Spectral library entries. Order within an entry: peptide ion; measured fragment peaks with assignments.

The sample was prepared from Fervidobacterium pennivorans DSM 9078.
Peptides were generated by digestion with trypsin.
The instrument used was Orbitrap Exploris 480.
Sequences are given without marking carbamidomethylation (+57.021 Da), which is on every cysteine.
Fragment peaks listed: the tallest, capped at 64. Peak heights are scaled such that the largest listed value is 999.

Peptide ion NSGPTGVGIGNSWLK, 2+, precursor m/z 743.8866
mass=874.476, height=999 "y8" / mass=704.373, height=391 "y6" / mass=1030.568, height=385 "y10" / mass=226.539, height=299 / mass=202.082, height=293 "b2" / mass=1131.612, height=192 "y11" / mass=129.102, height=180 "y1-H2O" / mass=147.113, height=174 "y1" / mass=136.075, height=170 / mass=973.554, height=162 /
mass=1228.660, height=161 "y12" / mass=226.571, height=155 / mass=174.087, height=155 "a2" / mass=260.197, height=135 "y2" / mass=256.127, height=118 "GPT internal" / mass=974.543, height=118 / mass=817.454, height=115 "y7" / mass=171.113, height=108 "GI internal" / mass=1285.692, height=101 "y13" / mass=183.149, height=99 /
mass=614.837, height=93 "y12++" / mass=199.108, height=91 "PT internal" / mass=175.119, height=89 / mass=184.071, height=88 "b2-H2O" / mass=327.203, height=86 "GVGI internal" / mass=238.118, height=83 "GPT-H2O internal" / mass=531.268, height=82 / mass=185.056, height=82 "b2-NH3" / mass=155.082, height=81 "GP internal" / mass=647.349, height=79 "y5" /
mass=412.221, height=77 "PTGVG internal" / mass=159.091, height=74 "imm(W)" / mass=384.224, height=73 / mass=533.307, height=72 "y4" / mass=259.103, height=72 "b3" / mass=130.086, height=67 "y1-NH3" / mass=479.190, height=67 / mass=497.199, height=67 "b6-NH3" / mass=120.080, height=67 / mass=249.159, height=65 /
mass=446.275, height=64 "y3" / mass=668.858, height=61 / mass=181.098, height=60 "PT-H2O internal" / mass=211.143, height=58 / mass=643.849, height=57 / mass=313.151, height=57 "GPTG internal" / mass=596.273, height=57 / mass=1141.623, height=56 / mass=242.077, height=53 "b3-NH3" / mass=127.087, height=52 "GP-CO internal" /
mass=241.093, height=50 "b3-H2O" / mass=228.134, height=49 "GIG internal" / mass=547.275, height=49 / mass=133.043, height=48 / mass=303.215, height=47 / mass=382.172, height=46 / mass=1032.563, height=46 / mass=587.291, height=44 / mass=496.216, height=44 "b6-H2O" / mass=578.253, height=43 /
mass=376.147, height=43 / mass=634.341, height=41 "y13-H2O++" / mass=595.288, height=41 / mass=481.239, height=39
Conf.: 0.99

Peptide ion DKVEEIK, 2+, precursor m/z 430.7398
mass=129.102, height=999 "y1-H2O" / mass=633.330, height=471 / mass=617.351, height=412 "y5" / mass=147.113, height=407 "y1" / mass=199.180, height=326 / mass=260.197, height=289 "y2" / mass=130.086, height=239 "y1-NH3" / mass=226.119, height=202 "b2-H2O" / mass=358.161, height=179 "VEE internal" / mass=518.283, height=161 "y4" /
mass=209.092, height=130 / mass=746.414, height=106 / mass=373.226, height=105 "y6++" / mass=246.181, height=104 / mass=244.129, height=101 "b2" / mass=185.129, height=87 / mass=229.118, height=87 "VE internal" / mass=226.560, height=85 / mass=364.712, height=84 "y6-NH3++" / mass=175.119, height=83 /
mass=227.175, height=81 / mass=422.232, height=72 / mass=343.199, height=72 "b3" / mass=601.282, height=66 "b5" / mass=500.273, height=57 "y4-H2O" / mass=325.187, height=53 "b3-H2O" / mass=317.169, height=52 / mass=259.092, height=49 "EE internal" / mass=371.227, height=48 "y3-H2O" / mass=184.108, height=48 /
mass=373.715, height=48 / mass=421.734, height=43 "parent-H2O++" / mass=546.295, height=42 / mass=585.335, height=41 / mass=389.237, height=40 "y3" / mass=227.099, height=38 / mass=378.218, height=37 / mass=143.118, height=36 / mass=498.277, height=34 / mass=201.123, height=32 "VE-CO internal" /
mass=242.187, height=28 "y2-H2O" / mass=183.150, height=27 / mass=198.124, height=27 / mass=472.241, height=26 "b4" / mass=228.173, height=26 "KV internal" / mass=616.310, height=26 / mass=317.217, height=25 / mass=157.134, height=23 / mass=496.240, height=23 / mass=572.280, height=23 /
mass=583.272, height=22 "b5-H2O" / mass=372.176, height=21 "EEI internal" / mass=421.249, height=21 / mass=360.237, height=21 / mass=691.322, height=21 / mass=443.248, height=20 / mass=256.167, height=20 / mass=136.075, height=20 / mass=284.196, height=19 / mass=471.242, height=19 "VEEI internal" /
mass=714.375, height=19 / mass=199.108, height=19 / mass=315.202, height=18 "a3" / mass=454.231, height=18 "b4-H2O"
Conf.: 0.99

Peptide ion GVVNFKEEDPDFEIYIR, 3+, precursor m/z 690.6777
mass=129.102, height=999 "a2" / mass=120.081, height=591 "imm(F)" / mass=199.180, height=414 / mass=1052.531, height=373 "y8" / mass=564.347, height=356 "y4" / mass=840.459, height=342 "y6" / mass=226.565, height=303 / mass=693.395, height=258 "y5" / mass=451.266, height=222 "y3" / mass=175.119, height=209 "y1" /
mass=244.165, height=208 / mass=157.097, height=198 "b2" / mass=955.484, height=192 "y7" / mass=213.086, height=188 "DP internal" / mass=226.533, height=173 / mass=147.113, height=156 / mass=227.175, height=151 / mass=214.118, height=146 "VN internal" / mass=159.092, height=127 / mass=1018.484, height=125 "b9" /
mass=243.134, height=122 "EI internal" / mass=183.149, height=119 / mass=215.139, height=115 "EI-CO internal" / mass=1085.587, height=98 / mass=862.390, height=95 / mass=136.075, height=94 "imm(Y)" / mass=1214.617, height=94 / mass=763.326, height=93 / mass=211.144, height=92 / mass=1182.587, height=85 /
mass=1253.633, height=84 / mass=822.423, height=84 / mass=1425.640, height=83 "y11" / mass=526.772, height=79 "y8++" / mass=1230.553, height=76 "b11" / mass=1014.551, height=74 / mass=649.287, height=73 / mass=1167.583, height=71 "y9" / mass=923.940, height=70 / mass=921.480, height=69 /
mass=276.169, height=67 "FK internal" / mass=1296.611, height=65 "y10" / mass=130.086, height=65 / mass=185.091, height=65 "DP-CO internal" / mass=502.214, height=65 "KEED internal" / mass=234.124, height=64 "NF-CO internal" / mass=356.217, height=63 / mass=259.091, height=62 "EE internal" / mass=452.264, height=62 / mass=531.270, height=62 /
mass=372.177, height=60 / mass=707.390, height=58 / mass=262.119, height=58 "NF internal" / mass=1074.501, height=58 / mass=842.450, height=54 / mass=1346.669, height=53 / mass=1345.666, height=50 / mass=249.160, height=49 / mass=256.165, height=49 "b3" / mass=971.456, height=47 /
mass=374.241, height=47 / mass=923.445, height=47 / mass=241.082, height=46 "EE-H2O internal" / mass=249.125, height=46
Conf.: 0.99

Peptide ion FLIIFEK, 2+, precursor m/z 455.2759
mass=120.081, height=999 "imm(F)" / mass=233.165, height=467 "a2" / mass=423.223, height=254 "y3" / mass=649.391, height=234 "y5" / mass=129.102, height=173 "y1-H2O" / mass=147.113, height=165 "y1" / mass=261.160, height=163 "b2" / mass=227.175, height=153 "LI internal" / mass=536.307, height=128 "y4" / mass=276.155, height=113 "y2" /
mass=199.180, height=110 "LI-CO internal" / mass=130.086, height=97 "y1-NH3" / mass=258.145, height=91 "y2-H2O" / mass=226.553, height=81 / mass=136.076, height=74 / mass=762.475, height=70 "y6" / mass=277.118, height=46 "FE internal" / mass=374.244, height=46 "b3" / mass=335.654, height=31 / mass=249.124, height=31 "FE-CO internal" /
mass=317.217, height=30 / mass=186.087, height=28 / mass=240.134, height=27 / mass=390.201, height=27 "IFE internal" / mass=299.170, height=25 / mass=143.118, height=25 / mass=130.066, height=24 / mass=480.279, height=24 / mass=428.686, height=23 / mass=262.120, height=21 /
mass=503.284, height=21 "IIFE internal" / mass=213.160, height=19 / mass=340.258, height=19 "LII internal" / mass=185.165, height=18 / mass=175.119, height=15 / mass=159.092, height=15 / mass=197.128, height=15 / mass=157.133, height=14 / mass=171.112, height=14 / mass=271.177, height=14 /
mass=399.685, height=14 / mass=355.093, height=13 / mass=183.149, height=13 / mass=185.128, height=13 / mass=260.197, height=13 / mass=242.149, height=12 / mass=132.102, height=12 / mass=475.288, height=12 / mass=141.066, height=11 / mass=169.134, height=11 /
mass=181.097, height=11 / mass=228.134, height=10 / mass=364.164, height=10 / mass=171.149, height=10
Conf.: 0.99

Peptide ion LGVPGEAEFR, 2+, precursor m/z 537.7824
mass=805.383, height=999 "y7" / mass=129.102, height=962 / mass=570.241, height=820 / mass=403.196, height=694 "y7++" / mass=136.076, height=690 / mass=528.289, height=676 / mass=701.324, height=579 / mass=829.420, height=478 / mass=708.330, height=441 "y6" / mass=342.129, height=377 /
mass=635.307, height=325 / mass=285.134, height=319 / mass=175.119, height=314 "y1" / mass=159.091, height=288 / mass=171.113, height=286 "b2" / mass=457.253, height=285 / mass=1043.512, height=258 / mass=500.294, height=254 / mass=147.113, height=235 / mass=199.108, height=234 /
mass=659.328, height=231 / mass=120.081, height=228 "imm(F)" / mass=928.488, height=213 / mass=667.312, height=194 / mass=522.266, height=190 "y4" / mass=661.330, height=189 / mass=774.411, height=189 / mass=178.050, height=184 / mass=220.124, height=183 / mass=226.553, height=179 /
mass=468.292, height=170 / mass=227.103, height=158 / mass=631.338, height=156 / mass=130.086, height=148 / mass=334.151, height=147 / mass=439.243, height=145 / mass=322.187, height=138 "y2" / mass=183.149, height=132 / mass=218.150, height=127 / mass=404.227, height=123 /
mass=258.107, height=123 "GEA internal" / mass=581.379, height=122 / mass=356.203, height=114 / mass=130.065, height=114 / mass=215.138, height=113 / mass=767.444, height=112 / mass=155.081, height=111 / mass=685.834, height=107 / mass=542.246, height=107 / mass=651.306, height=101 "y5" /
mass=443.177, height=97 / mass=525.221, height=96 / mass=553.212, height=96 / mass=268.107, height=91 / mass=441.197, height=89 / mass=325.638, height=88 / mass=675.318, height=87 / mass=150.055, height=85 / mass=686.327, height=84 / mass=639.317, height=83 /
mass=794.405, height=82 / mass=451.232, height=79 "y3" / mass=413.202, height=79 / mass=284.122, height=77 "PGE internal"
Conf.: 0.99

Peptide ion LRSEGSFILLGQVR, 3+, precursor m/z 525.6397
mass=167.082, height=999 / mass=459.268, height=436 "y4" / mass=219.080, height=380 / mass=777.391, height=378 "b7" / mass=572.352, height=330 "y5" / mass=247.075, height=302 / mass=120.081, height=268 "imm(F)" / mass=685.438, height=267 "y6" / mass=890.475, height=262 "b8" / mass=129.103, height=231 /
mass=280.166, height=225 / mass=749.396, height=143 "a7" / mass=395.194, height=140 / mass=862.480, height=136 "a8" / mass=171.077, height=122 / mass=413.150, height=108 / mass=175.119, height=107 "y1" / mass=1003.558, height=102 "b9" / mass=136.076, height=89 / mass=226.553, height=84 /
mass=630.321, height=76 "b6" / mass=252.171, height=75 / mass=159.077, height=70 / mass=975.565, height=58 "a9" / mass=185.165, height=56 / mass=199.181, height=56 / mass=504.278, height=56 / mass=155.082, height=53 / mass=450.235, height=53 / mass=288.204, height=44 /
mass=647.315, height=40 / mass=187.071, height=39 / mass=147.113, height=38 / mass=612.312, height=37 "b6-H2O" / mass=259.093, height=36 / mass=201.125, height=34 / mass=798.523, height=33 "y7" / mass=257.161, height=32 "y2-NH3" / mass=646.320, height=32 / mass=186.088, height=32 /
mass=227.176, height=30 / mass=395.137, height=30 / mass=402.247, height=30 "y3" / mass=229.066, height=28 / mass=159.092, height=25 / mass=130.087, height=25 / mass=171.113, height=25 / mass=967.548, height=24 / mass=197.129, height=24 / mass=242.187, height=23 /
mass=184.109, height=23 / mass=687.390, height=23 / mass=268.166, height=23 / mass=229.120, height=23 / mass=417.248, height=22 / mass=139.087, height=21 / mass=442.274, height=21 / mass=375.203, height=21 / mass=143.118, height=21 / mass=148.061, height=21 /
mass=432.239, height=20 / mass=158.093, height=20 "y1-NH3" / mass=774.402, height=20 / mass=299.173, height=20 "LGQ internal"
Conf.: 0.99